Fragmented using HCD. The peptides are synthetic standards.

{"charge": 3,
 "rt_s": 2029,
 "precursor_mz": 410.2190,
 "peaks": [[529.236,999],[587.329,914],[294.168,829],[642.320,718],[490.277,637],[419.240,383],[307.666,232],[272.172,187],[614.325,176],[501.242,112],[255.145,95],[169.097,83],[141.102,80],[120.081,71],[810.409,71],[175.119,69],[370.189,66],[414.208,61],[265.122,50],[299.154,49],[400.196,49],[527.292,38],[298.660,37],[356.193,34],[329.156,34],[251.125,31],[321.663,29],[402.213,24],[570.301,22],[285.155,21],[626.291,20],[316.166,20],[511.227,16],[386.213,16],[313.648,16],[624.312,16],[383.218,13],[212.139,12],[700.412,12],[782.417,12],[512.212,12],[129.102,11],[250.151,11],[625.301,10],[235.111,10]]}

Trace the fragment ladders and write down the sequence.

The neutral mass is 1227.635 Da for the 3+ precursor at m/z 410.2190.

For the y series, read from the C-terminus and start from water plus a proton (19.018):
y1 175.119: +156.101 = R
y2 272.172: +97.053 = P
y3 419.240: +147.068 = F
y4 490.277: +71.037 = A
y5 587.329: +97.052 = P
y6 700.412: +113.083 = L/I
What is left from the last y ion to MH+: 528.23 = residues not identified by this step

Stepping through the b ions from the N-terminus, beginning from a proton (1.007):
b? 329.156: +328.149 = residues not identified by this step
b? 400.196: +71.040 = A
b? 529.236: +129.040 = E
b? 642.320: +113.084 = L/I
b? 810.409: +168.089 = a gap (could be A + P, in either order)
From the final b ion to the full peptide (MH+, water subtracted): 400.22 = residues not identified by this step

Partial sequence: (328.149 Da)AELPAFPR. Leu and Ile weigh the same, so both are written L.

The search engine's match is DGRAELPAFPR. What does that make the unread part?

DGR accounts for the 328.149 gap (calc. 328.150).
Calculated mass 1227.636 Da; observed 1227.635 Da.

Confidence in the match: 99%
Peak assignments:
  529.236 b5
  587.329 y5
  294.168 y5^2+
  642.320 b6
  490.277 y4
  419.240 y3
  272.172 y2
  614.325 a6
  501.242 a5
  255.145 y2-NH3
  169.097 internal-PA
  141.102 internal-PA-CO
  120.081 immonium F
  810.409 b8
  175.119 y1
  370.189 b7^2+
  414.208 internal-GRAE
  265.122 b5^2+
  400.196 b4
  329.156 b3
  321.663 b6^2+
  402.213 y3-NH3
  570.301 y5-NH3
  316.166 internal-PAF
  511.227 b5-H2O
  624.312 b6-H2O
  700.412 y6
  782.417 a8
  512.212 b5-NH3